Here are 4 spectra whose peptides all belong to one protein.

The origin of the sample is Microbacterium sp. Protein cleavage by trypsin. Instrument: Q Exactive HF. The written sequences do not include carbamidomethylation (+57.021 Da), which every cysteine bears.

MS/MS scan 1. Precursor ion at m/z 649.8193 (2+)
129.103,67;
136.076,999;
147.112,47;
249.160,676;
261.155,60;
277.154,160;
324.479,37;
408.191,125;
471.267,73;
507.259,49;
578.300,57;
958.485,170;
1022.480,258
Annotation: 136.08 immonium Y, 249.16 a2, 1022.48 y9, 958.49 y9-CH4SO, 277.15 b2, 408.19 y3, 129.10 y1-H2O, 261.16 y2, 578.30 y5, 507.26 y4, 147.11 y1
Leading candidate: YLSDEIAVM[+15.9949]NK
Est. probability: 0.99
Next best: none

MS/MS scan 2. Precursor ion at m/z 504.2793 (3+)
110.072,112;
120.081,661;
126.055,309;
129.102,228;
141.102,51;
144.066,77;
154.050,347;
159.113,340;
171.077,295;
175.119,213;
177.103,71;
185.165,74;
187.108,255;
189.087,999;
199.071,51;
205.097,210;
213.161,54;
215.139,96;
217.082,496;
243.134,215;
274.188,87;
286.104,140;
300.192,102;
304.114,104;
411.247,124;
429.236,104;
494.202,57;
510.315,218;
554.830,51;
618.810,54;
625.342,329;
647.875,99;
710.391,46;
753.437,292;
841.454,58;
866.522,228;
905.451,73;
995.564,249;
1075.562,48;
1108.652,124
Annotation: 189.09 a2, 217.08 b2, 159.11 int. SV-CO, 625.34 y5, 753.44 y6, 187.11 int. SV, 995.56 y8, 866.52 y7, 510.32 y4, 243.13 int. IE, 175.12 y1, 286.10 b3-H2O, 1108.65 y9, 411.25 y3, 110.07 immonium H, 304.11 b3, 429.24 int. ESVI, 300.19 int. SVI, 647.88 y11 2+, 215.14 int. IE-CO, 274.19 y2, 185.17 int. VI-CO, 213.16 int. VI, 199.07 b2-H2O, 554.83 y9 2+
Leading candidate: SESVIELKDVHVR
Est. probability: 0.99
Next best: none

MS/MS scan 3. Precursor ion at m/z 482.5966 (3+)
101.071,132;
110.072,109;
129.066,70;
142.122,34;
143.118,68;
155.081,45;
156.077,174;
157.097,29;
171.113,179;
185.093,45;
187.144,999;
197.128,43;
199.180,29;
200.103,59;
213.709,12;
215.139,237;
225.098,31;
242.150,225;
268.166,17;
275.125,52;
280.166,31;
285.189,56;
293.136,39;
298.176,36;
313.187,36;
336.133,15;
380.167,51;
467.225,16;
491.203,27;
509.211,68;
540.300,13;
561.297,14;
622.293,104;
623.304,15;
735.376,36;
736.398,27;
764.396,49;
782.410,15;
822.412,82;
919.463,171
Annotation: 187.14 a2, 215.14 b2, 242.15 int. LGA, 171.11 int. LG, 156.08 y1, 919.46 y8, 101.07 int. GA-CO, 110.07 immonium H, 622.29 y5, 822.41 y7, 129.07 int. GA, 509.21 y4, 143.12 int. LG-CO, 200.10 int. GAA, 275.13 y2-H2O, 380.17 y3, 185.09 int. PS, 197.13 b2-H2O, 293.14 y2, 313.19 int. LGAA, 735.38 y6, 298.18 int. PSL, 280.17 int. PSL-H2O, 225.10 int. SH, 157.10 int. PS-CO, 491.20 y4-H2O, 467.23 int. LESH, 540.30 int. PSLLE
Leading candidate: TLLGAAPSLLESHH
Est. probability: 0.99
Next best: none

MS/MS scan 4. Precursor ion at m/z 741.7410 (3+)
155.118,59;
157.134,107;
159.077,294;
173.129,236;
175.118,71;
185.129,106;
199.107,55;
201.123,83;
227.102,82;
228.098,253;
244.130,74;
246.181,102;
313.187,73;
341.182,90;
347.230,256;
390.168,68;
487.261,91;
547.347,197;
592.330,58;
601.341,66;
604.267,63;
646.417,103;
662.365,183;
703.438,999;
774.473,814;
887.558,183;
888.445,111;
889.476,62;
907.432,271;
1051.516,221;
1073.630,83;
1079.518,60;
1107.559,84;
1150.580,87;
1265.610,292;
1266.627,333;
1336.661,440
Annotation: 703.44 y7, 774.47 y8, 1336.66 b12, 159.08 b2, 1265.61 b11, 347.23 y3, 228.10 b3-H2O, 173.13 int. SL-CO, 1051.52 b9, 547.35 y5, 662.37 b6, 887.56 y9, 157.13 int. AL-CO, 185.13 int. AL, 646.42 y6, 246.18 y2, 341.18 b4-H2O, 1150.58 b10, 1073.63 y11, 201.12 int. SL, 227.10 int. PE, 244.13 int. GVS, 313.19 int. ALAG, 390.17 int. PEY, 199.11 int. PE-CO
Leading candidate: ASSLFRPEYVDALAGVSLTVK
Est. probability: 0.99
Next best: none

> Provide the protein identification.
ABC transporter ATP-binding protein (MLI01_02770, A0A4Y4B3W7, Microbacterium maritypicum).

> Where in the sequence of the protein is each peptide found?
SESVIELKDVHVR (2-14), ASSLFRPEYVDALAGVSLTVK (19-39), YLSDEIAVMNK (220-230), TLLGAAPSLLESHH (253-266).

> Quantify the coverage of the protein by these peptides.
59 out of 266 residues (22%).